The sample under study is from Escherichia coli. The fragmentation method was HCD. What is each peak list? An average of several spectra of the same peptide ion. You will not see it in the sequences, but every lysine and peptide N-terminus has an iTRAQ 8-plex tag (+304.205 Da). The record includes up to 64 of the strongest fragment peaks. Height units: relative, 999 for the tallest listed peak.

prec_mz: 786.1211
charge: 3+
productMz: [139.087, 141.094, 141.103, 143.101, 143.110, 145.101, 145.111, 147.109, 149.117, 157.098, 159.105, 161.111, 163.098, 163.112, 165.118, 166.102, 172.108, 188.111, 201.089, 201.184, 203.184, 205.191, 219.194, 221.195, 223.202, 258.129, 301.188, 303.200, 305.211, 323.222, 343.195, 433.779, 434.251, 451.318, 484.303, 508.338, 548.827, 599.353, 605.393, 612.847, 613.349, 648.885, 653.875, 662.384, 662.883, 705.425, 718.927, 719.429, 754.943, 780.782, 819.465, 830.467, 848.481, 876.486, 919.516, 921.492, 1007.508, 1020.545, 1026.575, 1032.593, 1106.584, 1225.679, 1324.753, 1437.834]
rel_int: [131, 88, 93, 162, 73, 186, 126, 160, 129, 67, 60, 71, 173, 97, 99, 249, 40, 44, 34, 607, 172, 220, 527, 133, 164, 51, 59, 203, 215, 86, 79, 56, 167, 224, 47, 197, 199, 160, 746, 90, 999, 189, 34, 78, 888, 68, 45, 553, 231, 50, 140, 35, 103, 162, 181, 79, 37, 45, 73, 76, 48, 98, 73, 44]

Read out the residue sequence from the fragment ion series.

Precursor m/z 786.1211, charge 3+, neutral mass 2355.341 Da.

Reading from the C-terminal end, the y series starts at water plus a proton (19.018):
y1 451.318: +432.300 = K(+304.21)
y2 508.338: +57.020 = G
y3 605.393: +97.055 = P
y4 719.429: +114.036 = N
y5 848.481: +129.052 = E
y6 919.516: +71.035 = A
y7 1032.593: +113.077 = L/I
From the last y ion to the whole peptide (MH+): 1323.76 = a gap, left open

b-ion series, N-terminus onward, starting at 1.007 (a proton):
b1 434.251: +433.244 = E with the terminal +304.21
b? 1225.679: +791.428 = a gap, left open
b? 1324.753: +99.074 = V
b? 1437.834: +113.081 = L/I

Putting the steps together: E<gap 791.428>VLAENPGK. This is not a full sequence. Read L as L or I.

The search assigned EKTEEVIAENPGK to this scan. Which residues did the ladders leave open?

791.428: K[iTRAQ8plex]TEE, 791.433 by calculation
Whole peptide: calculated 2355.341 Da, measured 2355.341.

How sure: near certain
Interpreted peaks: {"613.349": "b5²⁺", "662.883": "b6²⁺", "605.393": "y3", "719.429": "y4", "754.943": "b8²⁺", "451.318": "y1", "305.211": "intact tag", "303.200": "y3²⁺", "548.827": "b4²⁺", "508.338": "y2", "919.516": "y6", "434.251": "b1", "876.486": "b10²⁺", "819.465": "b9²⁺", "848.481": "y5", "1225.679": "b5", "1032.593": "y7", "1324.753": "b6", "433.779": "b2²⁺", "484.303": "b3²⁺", "1437.834": "b7", "830.467": "y5-H2O", "653.875": "b6-H2O²⁺", "201.089": "int. AE"}